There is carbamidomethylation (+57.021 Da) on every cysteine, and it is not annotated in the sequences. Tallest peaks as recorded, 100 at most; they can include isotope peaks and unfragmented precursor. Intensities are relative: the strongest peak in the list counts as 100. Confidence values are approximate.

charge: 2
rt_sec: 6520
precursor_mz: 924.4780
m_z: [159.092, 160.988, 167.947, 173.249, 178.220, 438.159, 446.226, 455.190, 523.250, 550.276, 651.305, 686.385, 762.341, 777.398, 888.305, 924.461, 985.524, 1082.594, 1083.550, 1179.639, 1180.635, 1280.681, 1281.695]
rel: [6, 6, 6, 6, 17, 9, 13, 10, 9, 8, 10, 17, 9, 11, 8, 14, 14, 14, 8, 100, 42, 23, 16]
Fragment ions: y5 at 686.385, y8 +PTT at 985.524, y9 +P at 1082.594, y10 +P at 1179.639, y11 +T at 1280.681, b5 at 455.190, b5-NH3 at 438.159, b7-H2O at 651.305, imm W at 159.092, y10 iso1 at 1180.635, y11 iso1 at 1281.695
Peptide matches:
1. DGPNALTPPPTTPE(+14.02)WIK (35%)

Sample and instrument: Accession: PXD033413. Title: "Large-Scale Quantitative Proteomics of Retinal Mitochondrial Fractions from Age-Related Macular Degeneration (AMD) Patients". Organism: Homo sapiens. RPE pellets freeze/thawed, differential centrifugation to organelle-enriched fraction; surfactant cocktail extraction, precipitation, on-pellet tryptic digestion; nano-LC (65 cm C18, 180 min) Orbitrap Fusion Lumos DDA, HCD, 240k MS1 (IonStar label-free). Conditions of this sample: material: retinal pigment epithelium, organelle-enriched fraction; clinical group: no AMD (Minnesota Grading System stage 1). Digestion enzyme: trypsin. MS/MS acquired on Orbitrap Fusion Lumos.